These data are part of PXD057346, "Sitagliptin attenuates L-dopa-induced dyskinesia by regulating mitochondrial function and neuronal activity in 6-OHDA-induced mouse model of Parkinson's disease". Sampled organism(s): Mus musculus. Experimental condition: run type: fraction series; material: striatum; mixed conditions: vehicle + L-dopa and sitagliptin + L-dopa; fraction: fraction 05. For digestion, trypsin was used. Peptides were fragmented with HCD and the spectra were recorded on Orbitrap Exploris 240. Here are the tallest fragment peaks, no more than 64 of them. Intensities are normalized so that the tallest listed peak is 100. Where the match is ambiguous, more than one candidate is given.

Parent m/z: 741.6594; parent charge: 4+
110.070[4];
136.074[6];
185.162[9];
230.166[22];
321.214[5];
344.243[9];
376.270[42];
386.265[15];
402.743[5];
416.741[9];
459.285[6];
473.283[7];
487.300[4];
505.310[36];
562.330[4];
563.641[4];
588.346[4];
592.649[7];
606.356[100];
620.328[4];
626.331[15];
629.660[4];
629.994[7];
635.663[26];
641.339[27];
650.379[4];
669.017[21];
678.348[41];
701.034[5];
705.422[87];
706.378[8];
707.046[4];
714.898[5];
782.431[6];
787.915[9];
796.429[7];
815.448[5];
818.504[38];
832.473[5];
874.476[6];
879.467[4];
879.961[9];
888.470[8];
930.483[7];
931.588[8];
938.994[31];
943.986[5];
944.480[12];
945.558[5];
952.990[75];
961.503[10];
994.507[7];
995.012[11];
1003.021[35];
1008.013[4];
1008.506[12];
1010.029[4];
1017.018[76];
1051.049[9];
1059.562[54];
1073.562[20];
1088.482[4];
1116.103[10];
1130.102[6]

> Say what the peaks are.
376.270  y1 +K(+229.16)
505.310  y2 +E
606.356  y3 +T
705.422  y4 +V
818.504  y5 +I
931.588  y6 +I
961.503  y14 2+
641.339  y14 3+
1010.029  y15 2+ +P
386.265  b1 +(+229.16)-R
832.473  b5
416.741  b5 2+
945.558  b6 +L
473.283  b6 2+
650.379  b9 2+ +PTR
714.898  b10 2+ +E
796.429  b11 2+ +Y
563.641  b12 3+ +P
888.470  b13 2+ +S
592.649  b13 3+
952.990  b14 2+ +E
635.663  b14 3+
1017.018  b15 2+ +Q
678.348  b15 3+
1073.562  b16 2+ +I
1130.102  b17 2+ +I
487.300  y2-H2O
588.346  y3-H2O
815.448  b5-NH3
787.915  b11-NH3 2+
879.467  b13-H2O 2+
879.961  b13-NH3 2+
943.986  b14-H2O 2+
944.480  b14-NH3 2+
1008.013  b15-H2O 2+
1008.506  b15-NH3 2+
136.074  Imm-Y
230.166  cleaved tag

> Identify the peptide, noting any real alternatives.
(+229.16)-RPSVYLPTREYPSEQIIVTEK(+229.16) 99%

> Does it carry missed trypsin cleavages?
The peptide has 1, after R9.